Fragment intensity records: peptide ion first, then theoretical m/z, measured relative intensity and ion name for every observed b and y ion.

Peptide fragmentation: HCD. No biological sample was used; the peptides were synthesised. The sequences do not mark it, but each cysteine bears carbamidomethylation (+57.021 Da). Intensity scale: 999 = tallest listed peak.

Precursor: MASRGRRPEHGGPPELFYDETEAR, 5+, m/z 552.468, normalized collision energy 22
175.119 15 = y1
238.627 10 = y4++
246.156 33 = y2
360.662 18 = y6++
375.199 46 = y3
431.551 17 = b12+++
442.193 130 = y7++
463.902 15 = b13+++
476.246 115 = y4
496.253 7 = b14+++
515.727 60 = y8++
539.267 519 = b15+++
572.269 18 = y9++
576.962 999 = b16+++
605.289 117 = y5
625.985 745 = b17+++
680.339 65 = b18+++
718.681 81 = b19+++
720.316 289 = y6
761.696 34 = b20+++
762.354 25 = y13++
808.397 26 = b15++
864.939 47 = b16++
883.379 185 = y7
1030.448 32 = y8

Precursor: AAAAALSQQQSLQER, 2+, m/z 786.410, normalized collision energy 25
143.081 52 = b2
175.119 106 = y1
214.119 267 = b3
285.156 402 = b4
304.162 219 = y2
356.193 667 = b5
432.220 349 = y3
444.730 3 = y7++
469.277 518 = b6
508.760 13 = y8++
545.304 149 = y4
552.276 41 = y9++
556.309 141 = b7
608.818 75 = y10++
632.336 397 = y5
644.336 101 = y11++
679.855 115 = y12++
684.367 90 = b8
715.373 96 = y13++
750.892 10 = y14++
760.395 335 = y6
812.426 122 = b9
888.453 405 = y7
940.485 118 = b10
1016.512 327 = y8
1027.517 43 = b11
1103.544 999 = y9
1140.601 35 = b12
1216.628 402 = y10
1268.659 42 = b13
1287.665 190 = y11
1358.702 35 = y12
1397.702 22 = b14
1429.739 9 = y13

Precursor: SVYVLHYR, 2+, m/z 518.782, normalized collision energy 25
175.119 50 = y1
187.108 300 = b2
294.666 44 = y4++
338.182 104 = y2
344.200 51 = y5++
350.171 310 = b3
425.732 999 = y6++
449.239 122 = b4
475.241 260 = y3
562.324 19 = b5
588.325 490 = y4
687.394 335 = y5
699.382 35 = b6
850.457 683 = y6
862.446 20 = b7
949.525 2 = y7

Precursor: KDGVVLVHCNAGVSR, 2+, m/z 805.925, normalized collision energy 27
175.119 84 = y1
244.129 146 = b2
400.219 95 = b4
489.278 58 = y5
499.287 232 = b5
606.319 82 = y11++
612.372 237 = b6
684.364 592 = y13++
711.440 473 = b7
741.878 387 = y14++
763.352 292 = y7
848.499 297 = b8
900.410 999 = y8
999.479 616 = y9
1112.563 503 = y10
1211.631 320 = y11

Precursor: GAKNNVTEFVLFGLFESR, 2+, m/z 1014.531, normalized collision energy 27
175.119 87 = y1
257.161 112 = b3
262.151 221 = y2
371.204 190 = b4
391.194 115 = y3
485.247 149 = b5
538.262 216 = y4
584.315 500 = b6
651.346 67 = y5
685.363 120 = b7
708.367 629 = y6
814.405 196 = b8
855.436 491 = y7
950.502 271 = y16++
961.474 142 = b9
968.520 584 = y8
986.020 32 = y17++
1060.542 238 = b10
1067.588 381 = y9
1173.626 161 = b11
1214.657 449 = y10
1320.695 150 = b12
1343.699 318 = y11
1377.716 39 = b13
1444.747 999 = y12
1490.800 68 = b14
1543.816 176 = y13
1637.869 35 = b15
1657.858 227 = y14
1766.911 44 = b16
1771.901 227 = y15

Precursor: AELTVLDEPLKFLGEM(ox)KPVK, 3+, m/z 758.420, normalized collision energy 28
147.113 74 = y1
201.087 512 = b2
314.171 217 = b3
343.234 80 = y3
374.207 299 = y6++
415.219 154 = b4
514.287 85 = b5
701.910 112 = y12++
735.416 64 = b13++
747.407 51 = y6
766.431 182 = y13++
804.428 178 = y7
823.945 459 = y14++
880.487 999 = y15++
930.021 696 = y16++
980.545 898 = y17++
1037.087 519 = y18++
1064.581 86 = y9

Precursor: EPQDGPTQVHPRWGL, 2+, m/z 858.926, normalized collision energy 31
470.188 13 = b4
527.210 13 = b5
531.304 56 = y4
595.825 46 = y10++
624.336 381 = y11++
628.357 999 = y5
681.849 64 = y12++
745.879 15 = y13++
765.415 468 = y6
793.379 34 = b14++
794.405 176 = y14++
864.484 148 = y7
952.437 45 = b9
992.542 68 = y8
1089.496 94 = b10
1093.590 16 = y9
1190.643 114 = y10
1247.664 208 = y11
1362.691 69 = y12

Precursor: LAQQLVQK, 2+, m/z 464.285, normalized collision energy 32
147.113 999 = y1
185.128 438 = b2
244.166 239 = y4++
275.171 338 = y2
487.324 307 = y4
615.382 263 = y5
743.441 390 = y6
814.478 555 = y7

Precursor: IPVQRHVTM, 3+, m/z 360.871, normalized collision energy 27
150.058 171 = y1
211.144 16 = b2
251.106 287 = y2
350.174 11 = y3
366.219 42 = b6++
386.200 25 = y6++
415.753 18 = b7++
435.734 130 = y7++
466.277 20 = b8++
484.261 999 = y8++
487.233 24 = y4
643.334 60 = y5
731.431 26 = b6
771.393 358 = y6
870.461 164 = y7

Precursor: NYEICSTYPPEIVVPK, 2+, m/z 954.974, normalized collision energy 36
147.113 105 = y1
244.166 619 = y2
278.114 900 = b2
343.234 111 = y3
407.156 999 = b3
439.771 25 = y8++
442.302 40 = y4
520.240 81 = b4
781.482 67 = y7
878.535 621 = y8
1041.598 40 = y9

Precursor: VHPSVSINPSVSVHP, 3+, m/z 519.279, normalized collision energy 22
116.071 56 = y1
237.135 273 = b2
253.130 52 = y2
269.653 7 = y5++
304.164 66 = b6++
352.198 61 = y3
360.706 67 = b7++
361.695 999 = y7++
417.727 311 = b8++
418.717 362 = y8++
421.219 11 = b4
439.230 144 = y4
466.253 66 = b9++
475.259 41 = y9++
509.769 61 = b10++
518.775 151 = y10++
520.288 70 = b5
538.298 170 = y5
602.820 17 = b12++
607.320 461 = b6
625.330 154 = y6
652.354 56 = b13++
660.351 163 = y13++
720.404 343 = b7
720.883 35 = b14++
722.383 924 = y7
834.447 437 = b8
836.426 114 = y8
1204.632 7 = b12

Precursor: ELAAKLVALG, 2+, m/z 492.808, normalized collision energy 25
189.123 800 = y2
243.134 245 = b2
260.160 125 = y3
314.171 66 = b3
398.750 120 = b8++
600.408 90 = y6
671.445 291 = y7
725.456 134 = b7
742.482 729 = y8
796.493 999 = b8

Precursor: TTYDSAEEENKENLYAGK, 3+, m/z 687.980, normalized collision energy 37
147.113 299 = y1
203.103 709 = b2
204.134 914 = y2
275.171 999 = y3
438.235 508 = y4
461.753 22 = y8++
481.193 17 = b4
518.775 36 = y9++
551.319 127 = y5
583.296 29 = y10++
647.817 79 = y11++
665.362 220 = y6
712.339 88 = y12++
747.857 79 = y13++
791.373 171 = y14++
794.404 269 = y7
848.887 151 = y15++
922.499 132 = y8
930.418 100 = y16++
1036.542 183 = y9
1165.585 125 = y10
1294.627 138 = y11
1423.670 95 = y12
1494.707 36 = y13
1581.739 20 = y14

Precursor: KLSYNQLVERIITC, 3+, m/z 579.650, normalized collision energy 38
179.048 999 = y1
242.186 101 = b2
280.096 415 = y2
303.666 70 = b5++
329.218 85 = b3
367.695 27 = b6++
492.282 115 = b4
538.293 5 = b9++
606.325 84 = b5
616.343 301 = b10++
662.365 86 = y5
672.885 68 = b11++
729.427 12 = b12++
734.383 161 = b6
791.408 315 = y6
847.467 48 = b7
890.476 454 = y7
946.536 15 = b8
1003.560 84 = y8
1075.578 52 = b9
1231.679 10 = b10